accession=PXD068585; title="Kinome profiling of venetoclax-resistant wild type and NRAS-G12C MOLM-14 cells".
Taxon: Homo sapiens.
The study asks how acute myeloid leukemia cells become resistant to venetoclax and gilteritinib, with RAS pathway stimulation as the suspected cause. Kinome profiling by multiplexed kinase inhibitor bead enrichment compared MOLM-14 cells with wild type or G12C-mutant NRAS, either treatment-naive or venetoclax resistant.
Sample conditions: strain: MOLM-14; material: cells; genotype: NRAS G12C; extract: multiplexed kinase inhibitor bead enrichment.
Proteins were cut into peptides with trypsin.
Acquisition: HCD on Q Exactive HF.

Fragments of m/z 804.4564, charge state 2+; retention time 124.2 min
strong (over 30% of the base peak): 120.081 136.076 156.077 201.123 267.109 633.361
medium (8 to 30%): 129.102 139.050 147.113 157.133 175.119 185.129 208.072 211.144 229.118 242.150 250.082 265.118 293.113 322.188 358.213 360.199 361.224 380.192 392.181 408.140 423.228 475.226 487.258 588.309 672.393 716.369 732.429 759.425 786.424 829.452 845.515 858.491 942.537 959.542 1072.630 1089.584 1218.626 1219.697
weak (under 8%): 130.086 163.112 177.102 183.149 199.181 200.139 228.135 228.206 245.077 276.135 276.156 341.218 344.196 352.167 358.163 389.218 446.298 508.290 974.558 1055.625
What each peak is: 120.081 imm(F), 959.542 y9, 242.150 b3, 759.425 y7, 672.393 y6, 1072.630 y10, 185.129 b2, 858.491 y8, 129.102 y1-H2O, 147.113 y1, 361.224 a4, 1219.697 y11, 157.133 a2, 276.135 AGF internal, 130.086 y1-NH3, 352.167 GFF internal, 389.218 b4, 446.298 y4
Proposed peptide: IAGFFLTVSPESVLK (confident, 99%)
PTMs: none | Molecular formula: C77H122N16O21 | Monoisotopic mass: 1606.8970 Da | Explained intensity: 24% | Bonds covered: 10 of 14 | From protein: Adenosine kinase (ADK, P55263) | Protein's organism: Homo sapiens